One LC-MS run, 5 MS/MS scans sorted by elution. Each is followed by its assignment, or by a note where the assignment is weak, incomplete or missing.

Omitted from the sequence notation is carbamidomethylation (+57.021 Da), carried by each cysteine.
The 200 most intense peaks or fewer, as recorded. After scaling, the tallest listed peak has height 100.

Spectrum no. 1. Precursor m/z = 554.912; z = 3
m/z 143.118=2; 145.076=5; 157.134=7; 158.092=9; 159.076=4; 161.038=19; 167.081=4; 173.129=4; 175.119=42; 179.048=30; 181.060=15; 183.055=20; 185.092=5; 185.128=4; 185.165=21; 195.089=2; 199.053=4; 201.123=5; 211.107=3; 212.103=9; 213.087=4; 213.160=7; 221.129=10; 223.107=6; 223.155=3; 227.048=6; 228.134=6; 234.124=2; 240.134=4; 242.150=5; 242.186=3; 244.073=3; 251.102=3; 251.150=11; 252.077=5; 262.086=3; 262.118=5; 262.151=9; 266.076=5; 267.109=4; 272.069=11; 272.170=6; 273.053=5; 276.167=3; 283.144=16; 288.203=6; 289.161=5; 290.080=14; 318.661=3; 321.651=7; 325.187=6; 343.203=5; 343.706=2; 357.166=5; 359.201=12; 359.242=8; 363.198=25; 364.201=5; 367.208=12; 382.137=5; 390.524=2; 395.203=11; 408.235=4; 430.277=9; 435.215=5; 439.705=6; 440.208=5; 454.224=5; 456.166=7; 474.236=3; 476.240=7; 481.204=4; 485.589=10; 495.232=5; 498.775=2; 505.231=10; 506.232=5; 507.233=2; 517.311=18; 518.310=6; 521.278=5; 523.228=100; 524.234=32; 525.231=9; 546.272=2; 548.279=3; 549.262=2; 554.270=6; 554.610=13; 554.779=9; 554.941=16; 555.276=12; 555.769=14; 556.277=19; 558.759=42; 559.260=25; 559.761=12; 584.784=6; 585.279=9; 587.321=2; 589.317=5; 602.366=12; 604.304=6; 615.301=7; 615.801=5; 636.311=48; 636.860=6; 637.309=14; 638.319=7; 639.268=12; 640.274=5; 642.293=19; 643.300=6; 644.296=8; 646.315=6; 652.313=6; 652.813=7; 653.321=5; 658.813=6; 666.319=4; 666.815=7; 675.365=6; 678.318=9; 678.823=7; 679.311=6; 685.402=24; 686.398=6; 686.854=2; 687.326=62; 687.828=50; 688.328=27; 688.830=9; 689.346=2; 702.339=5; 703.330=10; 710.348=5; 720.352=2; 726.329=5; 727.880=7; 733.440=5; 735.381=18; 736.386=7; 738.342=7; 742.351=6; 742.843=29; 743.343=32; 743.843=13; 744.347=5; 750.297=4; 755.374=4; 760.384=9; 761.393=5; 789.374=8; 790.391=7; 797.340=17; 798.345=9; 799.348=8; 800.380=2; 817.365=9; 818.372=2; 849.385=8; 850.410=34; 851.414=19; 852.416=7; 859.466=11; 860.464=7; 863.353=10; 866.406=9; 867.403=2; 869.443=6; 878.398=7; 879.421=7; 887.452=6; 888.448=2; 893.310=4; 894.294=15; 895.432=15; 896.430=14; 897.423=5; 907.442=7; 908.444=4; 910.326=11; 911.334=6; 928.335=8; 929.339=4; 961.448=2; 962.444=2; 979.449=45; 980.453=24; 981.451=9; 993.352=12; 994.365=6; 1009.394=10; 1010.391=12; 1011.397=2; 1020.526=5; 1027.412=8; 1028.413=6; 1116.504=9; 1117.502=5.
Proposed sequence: CQ(deam)GSLHEDVICTSR
Estimated confidence: 99%
Competing matches: none
Fragment assignments:
175.119,y1
262.151,y2
363.198,y3
523.228,y4
262.118,y4++
636.311,y5
318.661,y5++
735.381,y6
850.410,y7
979.449,y8
1116.504,y9
558.759,y9++
615.301,y10++
658.813,y11++
687.326,y12++
290.080,b2
1027.412,b9
158.092,y1-NH3
961.448,y8-H2O
678.318,y12-H2O++
742.843,y13-H2O++
272.069,b2-H2O
273.053,b2-NH3
910.326,b8-H2O
456.166,b8-NH3++
1009.394,b9-H2O
1010.391,b9-NH3
262.086,a2
173.129,internal-SL-CO
185.165,internal-VI-CO
201.123,internal-SL
213.160,internal-VI
223.155,internal-LH-CO
251.150,internal-LH
267.109,internal-HE
382.137,internal-HED
395.203,internal-GSLH
474.236,internal-VICT
481.204,internal-HEDV
364.201,y3 iso1
524.234,y4 iso1
559.260,y9++ iso1
559.761,y9++ iso2
615.801,y10++ iso1
637.309,y5 iso1
678.823,y12-H2O++ iso1
687.828,y12++ iso1
688.328,y12++ iso2
688.830,y12++ iso3
736.386,y6 iso1
743.343,y13-H2O++ iso1
743.843,y13-H2O++ iso2
744.347,y13-H2O++ iso3
851.414,y7 iso1
852.416,y7 iso2
911.334,b8-H2O iso1
962.444,y8-H2O iso1
980.453,y8 iso1
981.451,y8 iso2
1011.397,b9-NH3 iso1
1028.413,b9 iso1
1117.502,y9 iso1

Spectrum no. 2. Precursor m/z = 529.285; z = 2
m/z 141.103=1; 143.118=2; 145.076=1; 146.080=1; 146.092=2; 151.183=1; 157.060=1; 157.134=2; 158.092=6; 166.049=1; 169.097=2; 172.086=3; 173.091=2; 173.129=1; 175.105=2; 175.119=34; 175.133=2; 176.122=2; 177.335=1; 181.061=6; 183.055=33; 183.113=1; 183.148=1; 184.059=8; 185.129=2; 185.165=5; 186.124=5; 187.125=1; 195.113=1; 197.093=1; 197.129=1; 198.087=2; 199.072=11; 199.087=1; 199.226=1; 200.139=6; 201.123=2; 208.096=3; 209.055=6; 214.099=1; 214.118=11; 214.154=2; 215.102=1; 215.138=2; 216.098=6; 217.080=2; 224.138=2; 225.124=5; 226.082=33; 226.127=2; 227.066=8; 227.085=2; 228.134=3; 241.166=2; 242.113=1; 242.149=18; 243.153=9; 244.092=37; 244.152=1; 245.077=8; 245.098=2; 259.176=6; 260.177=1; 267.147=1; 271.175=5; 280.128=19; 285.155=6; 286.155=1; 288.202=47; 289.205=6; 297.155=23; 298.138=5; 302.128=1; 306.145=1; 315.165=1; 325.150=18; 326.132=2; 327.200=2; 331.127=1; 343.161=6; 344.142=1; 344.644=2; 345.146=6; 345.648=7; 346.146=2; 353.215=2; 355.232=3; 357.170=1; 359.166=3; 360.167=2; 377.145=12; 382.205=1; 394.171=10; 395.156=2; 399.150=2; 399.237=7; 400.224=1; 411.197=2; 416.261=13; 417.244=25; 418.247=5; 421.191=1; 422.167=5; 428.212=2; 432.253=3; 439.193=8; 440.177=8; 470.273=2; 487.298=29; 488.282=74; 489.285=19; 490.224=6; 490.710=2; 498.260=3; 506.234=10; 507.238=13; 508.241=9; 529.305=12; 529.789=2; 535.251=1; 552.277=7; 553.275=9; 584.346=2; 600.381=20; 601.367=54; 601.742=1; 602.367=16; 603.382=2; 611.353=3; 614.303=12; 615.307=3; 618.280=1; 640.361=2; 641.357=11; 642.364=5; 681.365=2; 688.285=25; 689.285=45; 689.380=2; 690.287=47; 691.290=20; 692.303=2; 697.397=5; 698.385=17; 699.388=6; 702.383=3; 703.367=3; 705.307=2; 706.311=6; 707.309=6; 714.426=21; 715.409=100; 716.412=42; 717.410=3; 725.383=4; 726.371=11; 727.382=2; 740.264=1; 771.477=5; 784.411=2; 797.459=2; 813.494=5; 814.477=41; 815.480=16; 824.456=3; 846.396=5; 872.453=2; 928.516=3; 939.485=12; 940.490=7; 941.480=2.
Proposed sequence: ENVNLAQ(deam)IR
Estimated confidence: 99%
Competing matches: none
Fragment assignments:
175.119,y1
288.202,y2
417.244,y3
488.282,y4
601.367,y5
715.409,y6
814.477,y7
928.516,y8
244.092,b2
343.161,b3
158.092,y1-NH3
271.175,y2-NH3
399.237,y3-H2O
470.273,y4-H2O
698.385,y6-NH3
226.082,b2-H2O
227.066,b2-NH3
325.150,b3-H2O
326.132,b3-NH3
439.193,b4-H2O
440.177,b4-NH3
552.277,b5-H2O
216.098,a2
315.165,a3
157.134,internal-LA-CO
185.129,internal-LA
186.124,internal-NV-CO
200.139,internal-NL-CO
214.118,internal-NV
228.134,internal-NL
327.200,internal-VNL
428.212,internal-NLAQ(deam)
176.122,y1 iso1
187.125,internal-NV-CO iso1
227.085,b2-H2O iso1
245.098,b2 iso1
289.205,y2 iso1
418.247,y3 iso1
489.285,y4 iso1
602.367,y5 iso1
699.388,y6-NH3 iso1
716.412,y6 iso1
717.410,y6 iso2
815.480,y7 iso1

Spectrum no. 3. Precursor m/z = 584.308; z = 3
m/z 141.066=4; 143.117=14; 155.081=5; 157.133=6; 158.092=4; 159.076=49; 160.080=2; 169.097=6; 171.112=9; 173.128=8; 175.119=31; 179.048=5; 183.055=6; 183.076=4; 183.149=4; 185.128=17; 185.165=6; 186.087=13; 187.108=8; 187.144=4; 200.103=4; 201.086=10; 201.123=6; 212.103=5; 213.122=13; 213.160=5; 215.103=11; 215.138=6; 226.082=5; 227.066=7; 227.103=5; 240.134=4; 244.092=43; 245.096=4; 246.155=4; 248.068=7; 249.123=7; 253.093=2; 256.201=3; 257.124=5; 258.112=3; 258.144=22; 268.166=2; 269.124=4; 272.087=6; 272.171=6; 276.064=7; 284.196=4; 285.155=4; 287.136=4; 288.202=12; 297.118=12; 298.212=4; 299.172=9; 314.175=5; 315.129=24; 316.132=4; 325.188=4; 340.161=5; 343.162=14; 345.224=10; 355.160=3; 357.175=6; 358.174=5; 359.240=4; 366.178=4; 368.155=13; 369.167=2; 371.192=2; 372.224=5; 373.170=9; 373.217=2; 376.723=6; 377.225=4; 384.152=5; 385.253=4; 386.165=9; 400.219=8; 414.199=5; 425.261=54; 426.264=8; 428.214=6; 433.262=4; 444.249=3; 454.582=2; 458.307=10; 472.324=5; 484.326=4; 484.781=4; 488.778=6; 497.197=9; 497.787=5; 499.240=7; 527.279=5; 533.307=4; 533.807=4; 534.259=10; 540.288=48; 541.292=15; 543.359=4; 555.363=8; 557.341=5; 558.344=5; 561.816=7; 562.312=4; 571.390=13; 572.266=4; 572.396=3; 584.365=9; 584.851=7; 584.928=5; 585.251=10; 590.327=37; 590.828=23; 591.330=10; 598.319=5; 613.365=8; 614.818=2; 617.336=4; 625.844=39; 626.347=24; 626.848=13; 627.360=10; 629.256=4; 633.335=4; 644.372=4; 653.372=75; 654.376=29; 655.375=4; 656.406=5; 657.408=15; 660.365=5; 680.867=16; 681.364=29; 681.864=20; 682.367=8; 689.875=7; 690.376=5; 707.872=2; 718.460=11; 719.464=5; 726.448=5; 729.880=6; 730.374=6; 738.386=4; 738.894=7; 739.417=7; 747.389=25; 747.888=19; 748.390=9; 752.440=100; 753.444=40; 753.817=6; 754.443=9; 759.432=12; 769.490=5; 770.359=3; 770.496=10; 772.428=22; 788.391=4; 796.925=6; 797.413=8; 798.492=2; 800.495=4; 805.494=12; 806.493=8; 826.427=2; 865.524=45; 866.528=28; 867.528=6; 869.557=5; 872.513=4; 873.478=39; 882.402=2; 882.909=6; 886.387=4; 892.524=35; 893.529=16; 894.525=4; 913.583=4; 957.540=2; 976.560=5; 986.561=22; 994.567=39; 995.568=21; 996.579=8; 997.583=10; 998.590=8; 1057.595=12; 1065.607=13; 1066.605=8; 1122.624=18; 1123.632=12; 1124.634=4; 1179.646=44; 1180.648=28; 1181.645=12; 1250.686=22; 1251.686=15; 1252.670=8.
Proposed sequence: SAVDQAGGAQ(deam)IVIDHLR
Estimated confidence: 99%
Competing matches: none
Fragment assignments:
175.119,y1
288.202,y2
425.261,y3
540.288,y4
653.372,y5
752.440,y6
376.723,y6++
865.524,y7
433.262,y7++
994.567,y8
497.787,y8++
1065.607,y9
533.307,y9++
1122.624,y10
561.816,y10++
1179.646,y11
590.327,y11++
1250.686,y12
625.844,y12++
689.875,y13++
747.389,y14++
796.925,y15++
159.076,b2
258.144,b3
373.170,b4
572.266,b6
886.387,b10
158.092,y1-NH3
976.560,y8-H2O
488.778,y8-H2O++
617.336,y12-NH3++
680.867,y13-H2O++
681.364,y13-NH3++
738.386,y14-H2O++
141.066,b2-H2O
240.134,b3-H2O
355.160,b4-H2O
143.117,internal-AV-CO
171.112,internal-AV
185.165,internal-IV-CO
186.087,internal-AGG
187.108,internal-VD-CO
200.103,internal-QA
201.086,internal-AQ(deam)
213.160,internal-IV
215.103,internal-VD
244.092,internal-DQ
253.093,internal-DH
257.124,internal-QAG
315.129,internal-DQA
343.162,internal-VDQ
366.178,internal-IDH
371.192,internal-GAQ(deam)I
414.199,internal-AVDQ
160.080,b2 iso1
245.096,internal-DQ iso1
316.132,internal-DQA iso1
377.225,y6++ iso1
426.264,y3 iso1
533.807,y9++ iso1
541.292,y4 iso1
590.828,y11++ iso1
591.330,y11++ iso2
626.347,y12++ iso1
626.848,y12++ iso2
654.376,y5 iso1
655.375,y5 iso2
681.864,y13-NH3++ iso1
682.367,y13-NH3++ iso2
690.376,y13++ iso1
738.894,y14-H2O++ iso1
747.888,y14++ iso1
748.390,y14++ iso2
753.444,y6 iso1
754.443,y6 iso2
866.528,y7 iso1
867.528,y7 iso2
995.568,y8 iso1
996.579,y8 iso2
1066.605,y9 iso1
1123.632,y10 iso1
1124.634,y10 iso2
1180.648,y11 iso1
1181.645,y11 iso2
1251.686,y12 iso1

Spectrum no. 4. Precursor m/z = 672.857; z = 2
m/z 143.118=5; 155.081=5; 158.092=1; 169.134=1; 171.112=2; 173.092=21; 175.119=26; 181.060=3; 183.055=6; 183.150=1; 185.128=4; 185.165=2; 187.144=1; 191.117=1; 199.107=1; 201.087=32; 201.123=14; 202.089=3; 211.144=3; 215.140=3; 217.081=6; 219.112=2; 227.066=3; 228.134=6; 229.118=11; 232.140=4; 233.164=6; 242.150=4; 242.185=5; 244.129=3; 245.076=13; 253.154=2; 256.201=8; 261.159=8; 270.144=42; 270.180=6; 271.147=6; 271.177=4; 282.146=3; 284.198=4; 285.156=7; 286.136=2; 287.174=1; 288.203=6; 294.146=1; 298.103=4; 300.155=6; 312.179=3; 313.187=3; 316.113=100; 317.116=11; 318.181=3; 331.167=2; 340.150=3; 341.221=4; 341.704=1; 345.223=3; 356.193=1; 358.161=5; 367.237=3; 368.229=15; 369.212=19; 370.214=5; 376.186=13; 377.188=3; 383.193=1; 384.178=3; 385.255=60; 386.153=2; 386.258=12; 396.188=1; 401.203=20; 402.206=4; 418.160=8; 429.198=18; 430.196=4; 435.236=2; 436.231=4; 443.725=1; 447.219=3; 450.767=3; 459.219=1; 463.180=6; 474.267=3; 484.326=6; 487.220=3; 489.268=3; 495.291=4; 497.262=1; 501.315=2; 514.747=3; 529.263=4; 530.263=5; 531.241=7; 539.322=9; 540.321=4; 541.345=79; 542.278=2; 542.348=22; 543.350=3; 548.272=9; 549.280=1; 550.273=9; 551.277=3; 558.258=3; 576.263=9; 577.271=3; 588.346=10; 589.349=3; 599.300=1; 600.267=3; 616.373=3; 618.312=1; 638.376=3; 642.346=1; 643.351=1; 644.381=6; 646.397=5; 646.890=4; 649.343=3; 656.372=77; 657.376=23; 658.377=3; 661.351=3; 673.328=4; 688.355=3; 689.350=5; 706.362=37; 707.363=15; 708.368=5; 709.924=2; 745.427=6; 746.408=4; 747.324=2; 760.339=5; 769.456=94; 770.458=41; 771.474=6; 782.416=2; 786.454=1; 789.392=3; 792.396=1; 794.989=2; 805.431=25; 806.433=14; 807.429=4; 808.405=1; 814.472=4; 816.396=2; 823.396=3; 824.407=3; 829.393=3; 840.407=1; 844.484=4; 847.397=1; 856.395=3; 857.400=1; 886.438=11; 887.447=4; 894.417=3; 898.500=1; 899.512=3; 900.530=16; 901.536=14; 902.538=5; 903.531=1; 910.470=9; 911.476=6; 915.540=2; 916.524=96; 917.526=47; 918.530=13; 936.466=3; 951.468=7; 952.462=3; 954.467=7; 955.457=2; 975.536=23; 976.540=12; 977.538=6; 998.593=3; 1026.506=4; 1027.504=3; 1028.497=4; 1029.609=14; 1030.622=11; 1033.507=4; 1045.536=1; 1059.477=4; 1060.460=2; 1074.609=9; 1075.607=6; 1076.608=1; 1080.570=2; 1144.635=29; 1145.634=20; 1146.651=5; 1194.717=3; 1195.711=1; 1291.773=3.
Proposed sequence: AQ(deam)DLFLDGVPLR
Estimated confidence: 90%
Competing matches: none
Fragment assignments:
175.119,y1
288.203,y2
385.255,y3
484.326,y4
541.345,y5
656.372,y6
769.456,y7
916.524,y8
1029.609,y9
1144.635,y10
201.087,b2
316.113,b3
429.198,b4
576.263,b5
689.350,b6
158.092,y1-NH3
271.177,y2-NH3
368.229,y3-NH3
298.103,b3-H2O
558.258,b5-H2O
173.092,a2
401.203,a4
548.272,a5
661.351,a6
183.150,internal-PL-CO
201.123,internal-DL-CO
211.144,internal-PL
217.081,internal-Q(deam)D-CO
229.118,internal-DL
233.164,internal-LF-CO
245.076,internal-Q(deam)D
261.159,internal-LF
358.161,internal-Q(deam)DL
376.186,internal-DLF
489.268,internal-DLFL
202.089,b2 iso1
317.116,b3 iso1
377.188,internal-DLF iso1
386.258,y3 iso1
402.206,a4 iso1
542.348,y5 iso1
543.350,y5 iso2
549.280,a5 iso1
577.271,b5 iso1
657.376,y6 iso1
658.377,y6 iso2
770.458,y7 iso1
917.526,y8 iso1
918.530,y8 iso2
1030.622,y9 iso1
1145.634,y10 iso1

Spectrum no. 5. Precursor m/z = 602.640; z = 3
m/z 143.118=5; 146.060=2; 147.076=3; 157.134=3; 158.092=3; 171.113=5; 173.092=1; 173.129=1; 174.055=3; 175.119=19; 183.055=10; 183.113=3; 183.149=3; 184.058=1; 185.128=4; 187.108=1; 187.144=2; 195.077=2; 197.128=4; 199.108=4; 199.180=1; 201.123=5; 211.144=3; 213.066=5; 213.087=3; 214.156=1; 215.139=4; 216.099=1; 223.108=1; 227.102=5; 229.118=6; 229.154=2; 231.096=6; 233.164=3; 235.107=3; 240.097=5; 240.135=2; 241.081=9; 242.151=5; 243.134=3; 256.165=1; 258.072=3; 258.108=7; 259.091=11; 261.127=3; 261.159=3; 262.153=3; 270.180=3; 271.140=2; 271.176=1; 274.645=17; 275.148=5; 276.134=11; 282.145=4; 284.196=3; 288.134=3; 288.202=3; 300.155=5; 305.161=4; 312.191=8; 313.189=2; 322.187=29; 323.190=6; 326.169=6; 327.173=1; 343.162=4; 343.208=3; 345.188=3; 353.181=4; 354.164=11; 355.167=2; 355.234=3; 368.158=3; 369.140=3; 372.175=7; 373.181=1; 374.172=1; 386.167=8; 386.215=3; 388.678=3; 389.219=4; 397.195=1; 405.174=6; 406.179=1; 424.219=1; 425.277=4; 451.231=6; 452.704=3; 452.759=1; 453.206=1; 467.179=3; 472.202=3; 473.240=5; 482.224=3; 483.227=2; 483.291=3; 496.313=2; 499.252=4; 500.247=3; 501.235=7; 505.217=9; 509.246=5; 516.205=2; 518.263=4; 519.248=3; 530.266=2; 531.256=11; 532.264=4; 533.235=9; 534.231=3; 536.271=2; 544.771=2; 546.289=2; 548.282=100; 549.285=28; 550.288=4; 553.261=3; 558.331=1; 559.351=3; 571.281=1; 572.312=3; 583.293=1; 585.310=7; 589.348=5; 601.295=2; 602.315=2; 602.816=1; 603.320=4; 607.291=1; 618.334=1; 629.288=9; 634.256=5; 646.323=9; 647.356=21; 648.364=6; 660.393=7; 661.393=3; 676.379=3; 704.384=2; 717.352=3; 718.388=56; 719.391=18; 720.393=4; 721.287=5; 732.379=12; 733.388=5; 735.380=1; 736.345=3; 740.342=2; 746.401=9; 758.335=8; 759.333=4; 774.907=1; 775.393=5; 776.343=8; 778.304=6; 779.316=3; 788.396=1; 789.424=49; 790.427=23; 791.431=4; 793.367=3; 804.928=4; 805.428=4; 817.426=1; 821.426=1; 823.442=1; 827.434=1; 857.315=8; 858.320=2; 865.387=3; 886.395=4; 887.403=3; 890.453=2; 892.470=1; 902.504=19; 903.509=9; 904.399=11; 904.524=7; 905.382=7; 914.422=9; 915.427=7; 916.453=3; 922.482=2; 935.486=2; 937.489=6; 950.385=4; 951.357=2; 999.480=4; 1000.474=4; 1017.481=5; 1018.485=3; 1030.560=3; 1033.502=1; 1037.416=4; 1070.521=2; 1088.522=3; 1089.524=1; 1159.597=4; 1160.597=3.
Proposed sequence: QEIFQ(deam)EQLAAVPEFR
Estimated confidence: 50%
Competing matches: Q(deam)EIFQEQLAAVPEFR [45%]
The site of the modification is ambiguous.
Fragment assignments (top candidate):
175.119,y1
322.187,y2
451.231,y3
548.282,y4
274.645,y4++
647.356,y5
718.388,y6
789.424,y7
902.504,y8
1030.560,y9
1159.597,y10
774.907,y13++
258.108,b2
518.263,b4
776.343,b6
904.399,b7
1017.481,b8
1088.522,b9
158.092,y1-NH3
305.161,y2-NH3
530.266,y4-H2O
531.256,y4-NH3
386.215,y7-H2O++
240.097,b2-H2O
241.081,b2-NH3
353.181,b3-H2O
354.164,b3-NH3
500.247,b4-H2O
501.235,b4-NH3
629.288,b5-H2O
758.335,b6-H2O
886.395,b7-H2O
999.480,b8-H2O
1070.521,b9-H2O
143.118,internal-AV-CO
157.134,internal-LA-CO
171.113,internal-AV
185.128,internal-LA
197.128,internal-VP
199.108,internal-PE-CO
214.156,internal-QL-CO
215.139,internal-EI-CO
227.102,internal-PE
231.096,internal-Q(deam)E-CO
233.164,internal-IF-CO
242.151,internal-QL
243.134,internal-EI
256.165,internal-LAA
259.091,internal-Q(deam)E
261.159,internal-IF
313.189,internal-QLA
326.169,internal-VPE
355.234,internal-LAAV
374.172,internal-PEF
473.240,internal-VPEF
519.248,internal-EIFQ(deam)
275.148,y4++ iso1
323.190,y2 iso1
327.173,internal-VPE iso1
355.167,b3-NH3 iso1
532.264,y4-NH3 iso1
549.285,y4 iso1
550.288,y4 iso2
648.364,y5 iso1
719.391,y6 iso1
720.393,y6 iso2
759.333,b6-H2O iso1
790.427,y7 iso1
791.431,y7 iso2
887.403,b7-H2O iso1
903.509,y8 iso1
1000.474,b8-H2O iso1
1018.485,b8 iso1
1089.524,b9 iso1
1160.597,y10 iso1

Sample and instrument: The sample material stems from Homo sapiens. A COFRADIC protocol is applied to enrich ubiquitinated peptides from a native human Jurkat cell lysate and map endogenous ubiquitination sites without tagged ubiquitin or remnant antibodies. A single lysate was processed and its COFRADIC fractions were analysed separately by LC-MS/MS. The sample: run type: fraction series; strain: Jurkat; material: cell lysate; extract: ubiquitinated peptides (COFRADIC enrichment); method: Q Exactive. Protein cleavage by trypsin. Dissociation method: HCD.